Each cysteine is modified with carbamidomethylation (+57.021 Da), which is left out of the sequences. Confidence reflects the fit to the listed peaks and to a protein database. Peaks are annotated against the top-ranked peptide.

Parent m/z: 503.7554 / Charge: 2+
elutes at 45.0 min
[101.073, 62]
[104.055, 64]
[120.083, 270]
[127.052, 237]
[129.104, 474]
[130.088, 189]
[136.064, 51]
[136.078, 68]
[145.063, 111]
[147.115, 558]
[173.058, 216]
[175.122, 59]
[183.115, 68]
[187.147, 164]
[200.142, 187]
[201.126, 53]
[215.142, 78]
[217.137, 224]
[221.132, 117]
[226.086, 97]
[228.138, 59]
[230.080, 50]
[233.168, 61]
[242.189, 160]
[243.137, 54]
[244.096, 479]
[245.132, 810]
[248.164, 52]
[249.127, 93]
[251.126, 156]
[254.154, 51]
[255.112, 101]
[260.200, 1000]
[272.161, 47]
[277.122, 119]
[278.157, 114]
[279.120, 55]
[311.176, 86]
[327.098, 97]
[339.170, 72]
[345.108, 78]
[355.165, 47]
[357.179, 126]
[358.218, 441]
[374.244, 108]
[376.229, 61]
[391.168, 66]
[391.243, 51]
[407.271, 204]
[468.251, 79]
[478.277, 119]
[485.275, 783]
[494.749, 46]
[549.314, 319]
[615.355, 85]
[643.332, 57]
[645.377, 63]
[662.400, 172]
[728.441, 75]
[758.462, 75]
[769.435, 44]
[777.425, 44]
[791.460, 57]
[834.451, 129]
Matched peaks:
m/z 147.115: y1
m/z 278.157: y2
m/z 391.243: y3
m/z 478.277: y4
m/z 549.314: y5
m/z 662.400: y6
m/z 777.425: y7
m/z 834.451: y8
m/z 173.058: b2
m/z 230.080: b3
m/z 345.108: b4
m/z 129.104: y1-H2O
m/z 130.088: y1-NH3
m/z 645.377: y6-NH3
m/z 327.098: b4-H2O
m/z 145.063: a2
m/z 494.749: parent-H2O(2+)
m/z 357.179: internal GDIA
m/z 104.055: imm(M)
Shortlist:
#1 GDGDIASLMK, probability 99%
Formula: C41H71N11O16S | Mass error: +16.0 ppm | Intensity explained: 29% | Bond coverage: 8 of 9 | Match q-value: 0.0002 | Protein match: GNAT family N-acetyltransferase (RAK27_01375, A0AAW9JYM9) | Protein positions: 88-97 | Organism: Carnobacterium maltaromaticum | Order not shown by the fragments: G1-D2

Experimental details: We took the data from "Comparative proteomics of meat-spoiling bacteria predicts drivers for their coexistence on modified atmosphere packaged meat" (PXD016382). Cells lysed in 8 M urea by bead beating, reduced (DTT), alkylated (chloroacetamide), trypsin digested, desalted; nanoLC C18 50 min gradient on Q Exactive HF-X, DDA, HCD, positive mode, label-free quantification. Conditions of this sample: material: bacterial cells; medium: meat simulation medium; time: exponential growth phase. Digest: trypsin. Mass spectrometer Q Exactive HF-X, fragmentation HCD.